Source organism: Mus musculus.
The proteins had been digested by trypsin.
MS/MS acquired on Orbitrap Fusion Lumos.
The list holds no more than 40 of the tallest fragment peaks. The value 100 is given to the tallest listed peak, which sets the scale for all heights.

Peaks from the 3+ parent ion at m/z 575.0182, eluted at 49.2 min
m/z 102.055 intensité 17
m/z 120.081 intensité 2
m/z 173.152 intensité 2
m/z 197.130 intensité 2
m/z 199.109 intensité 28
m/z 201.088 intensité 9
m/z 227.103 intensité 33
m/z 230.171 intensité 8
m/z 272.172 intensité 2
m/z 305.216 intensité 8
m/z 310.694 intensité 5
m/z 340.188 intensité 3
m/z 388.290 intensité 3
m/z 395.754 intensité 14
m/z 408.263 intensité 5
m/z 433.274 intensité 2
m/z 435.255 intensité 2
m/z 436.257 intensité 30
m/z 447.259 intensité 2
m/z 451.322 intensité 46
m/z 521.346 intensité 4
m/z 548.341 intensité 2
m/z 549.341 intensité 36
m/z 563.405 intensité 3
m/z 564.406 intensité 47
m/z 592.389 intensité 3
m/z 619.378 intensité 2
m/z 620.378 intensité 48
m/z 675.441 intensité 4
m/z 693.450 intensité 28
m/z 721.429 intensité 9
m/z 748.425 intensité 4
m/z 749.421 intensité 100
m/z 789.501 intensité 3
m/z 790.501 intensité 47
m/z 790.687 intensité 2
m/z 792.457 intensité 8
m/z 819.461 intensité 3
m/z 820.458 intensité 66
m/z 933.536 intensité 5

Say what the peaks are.
* 451.32 = y1+ +K(tmtpro)
* 564.41 = y2+ +L
* 693.45 = y3+ +E
* 790.50 = y4+ +P
* 395.75 = y4++
* 436.26 = b1+ +(tmtpro)-M
* 549.34 = b2+ +I
* 620.38 = b3+ +A
* 749.42 = b4+ +E
* 820.46 = b5+ +A
* 933.54 = b6+ +I
* 675.44 = y3-H2O+
* 408.26 = a1+
* 521.35 = a2+
* 592.39 = a3+
* 721.43 = a4+
* 199.11 = PE-CO internal
* 201.09 = AE internal
* 227.10 = PE internal
* 340.19 = IPE internal
* 102.06 = imm. E
* 305.22 = cleaved tag

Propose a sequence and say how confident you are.
#1 (tmtpro)-MIAEAIPELK(tmtpro) (0.99)

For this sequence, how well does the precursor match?
Computed m/z 575.0155, giving +4.7 ppm error.

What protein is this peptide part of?
Malate dehydrogenase, mitochondrial (Mdh2, P08249), residues 315 to 324.

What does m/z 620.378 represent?
m/z 620.378 is labelled b3+, which refers to the first 3 residues (MIA), charge 1+.

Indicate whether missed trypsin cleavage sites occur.
Zero missed sites.